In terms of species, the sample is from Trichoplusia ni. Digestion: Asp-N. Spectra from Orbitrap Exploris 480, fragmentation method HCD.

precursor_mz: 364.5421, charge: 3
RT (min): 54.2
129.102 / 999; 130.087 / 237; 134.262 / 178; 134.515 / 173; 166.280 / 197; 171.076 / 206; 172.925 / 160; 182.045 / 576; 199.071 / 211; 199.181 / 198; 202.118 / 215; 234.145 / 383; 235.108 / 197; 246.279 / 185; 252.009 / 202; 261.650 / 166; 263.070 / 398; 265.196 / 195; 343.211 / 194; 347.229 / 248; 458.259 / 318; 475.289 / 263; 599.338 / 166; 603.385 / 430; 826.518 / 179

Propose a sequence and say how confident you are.
DM(ox)LIKQLSK 99%

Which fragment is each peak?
{"y1-H2O": 129.102, "y1-NH3": 130.087, "b2-CH4SO": 199.071, "y2": 234.145, "b2": 263.070, "prec-CH4SO³⁺": 343.211, "y3": 347.229, "y4-NH3": 458.259, "y4": 475.289, "y5": 603.385}

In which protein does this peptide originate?
Citrate synthase (LOC113496076, A0A7E5VS57), residues 457 to 465.

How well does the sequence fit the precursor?
A theoretical m/z of 364.5425 puts the error at -1.1 ppm.

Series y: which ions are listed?
y2, y3, y4 and y5.